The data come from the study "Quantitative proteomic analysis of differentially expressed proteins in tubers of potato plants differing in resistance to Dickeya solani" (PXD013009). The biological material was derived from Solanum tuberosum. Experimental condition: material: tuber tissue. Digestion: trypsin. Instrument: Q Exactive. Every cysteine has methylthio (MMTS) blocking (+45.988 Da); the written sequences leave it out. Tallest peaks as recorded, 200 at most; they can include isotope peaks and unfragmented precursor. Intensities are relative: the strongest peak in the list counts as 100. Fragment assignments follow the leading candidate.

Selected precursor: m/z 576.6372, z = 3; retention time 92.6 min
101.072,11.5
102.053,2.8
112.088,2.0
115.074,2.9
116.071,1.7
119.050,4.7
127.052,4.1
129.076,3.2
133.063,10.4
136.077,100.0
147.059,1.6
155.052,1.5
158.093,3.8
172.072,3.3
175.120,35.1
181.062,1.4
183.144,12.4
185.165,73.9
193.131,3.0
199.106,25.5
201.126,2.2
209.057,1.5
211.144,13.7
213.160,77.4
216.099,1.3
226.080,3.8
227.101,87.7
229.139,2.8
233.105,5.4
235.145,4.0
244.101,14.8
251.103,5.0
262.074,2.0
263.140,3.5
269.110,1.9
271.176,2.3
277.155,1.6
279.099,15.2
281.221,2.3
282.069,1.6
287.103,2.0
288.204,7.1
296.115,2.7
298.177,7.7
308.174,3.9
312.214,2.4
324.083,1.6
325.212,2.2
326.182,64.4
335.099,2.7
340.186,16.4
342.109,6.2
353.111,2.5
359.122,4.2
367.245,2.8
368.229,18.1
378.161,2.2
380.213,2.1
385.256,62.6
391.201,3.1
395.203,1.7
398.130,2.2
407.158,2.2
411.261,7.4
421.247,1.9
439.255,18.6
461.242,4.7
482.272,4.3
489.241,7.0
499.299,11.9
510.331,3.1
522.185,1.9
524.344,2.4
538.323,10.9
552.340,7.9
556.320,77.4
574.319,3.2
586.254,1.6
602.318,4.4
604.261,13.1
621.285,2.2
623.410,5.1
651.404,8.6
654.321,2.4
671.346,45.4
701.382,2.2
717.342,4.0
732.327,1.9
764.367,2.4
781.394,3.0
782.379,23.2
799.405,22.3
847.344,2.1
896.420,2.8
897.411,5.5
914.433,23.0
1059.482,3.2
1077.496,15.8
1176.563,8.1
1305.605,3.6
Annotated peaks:
- y1 +R, 175.120
- y2 +L, 288.204
- y3 +P, 385.256
- y3 2+, 193.131
- y4 +N, 499.299
- y5 +G, 556.320
- y6 +D, 671.346
- y7 +Q, 799.405
- y8 +D, 914.433
- y9 +Y, 1077.496
- y10 +V, 1176.563
- y11 +E, 1305.605
- b2 +LV, 213.160
- b5 +LPE, 552.340
- b6 +V, 651.404
- y1-NH3, 158.093
- y2-NH3, 271.176
- y3-H2O, 367.245
- y3-NH3, 368.229
- y4-NH3, 482.272
- y6-NH3, 654.321
- y7-H2O, 781.394
- y7-NH3, 782.379
- y7-H2O 2+, 391.201
- y8-H2O, 896.420
- y8-NH3, 897.411
- y9-H2O, 1059.482
- a2, 185.165
- a5, 524.344
- a6, 623.410
- int(GN), 172.072
- int(PE-CO), 199.106
- int(LP), 211.144
- int(PE), 227.101
- int(VY-CO), 235.145
- int(YD-CO), 251.103
- int(VY), 263.140
- int(YD), 279.099
- int(LPE), 340.186
- int(DQD), 359.122
- int(YDQ), 407.158
- int(VLPE), 439.255
- int(YDQD), 522.185
- int(PEVYD), 604.261
- imm. Q, 101.072
- imm. R-NH3, 112.088
- imm. Y, 136.077
Best hit: LVLPEVYDQDGNPLR (prob. 99%)
Mods: none; Elemental formula: C77H122N20O25; Monoisotopic mass: 1726.8890 Da; Bond coverage: 12 of 14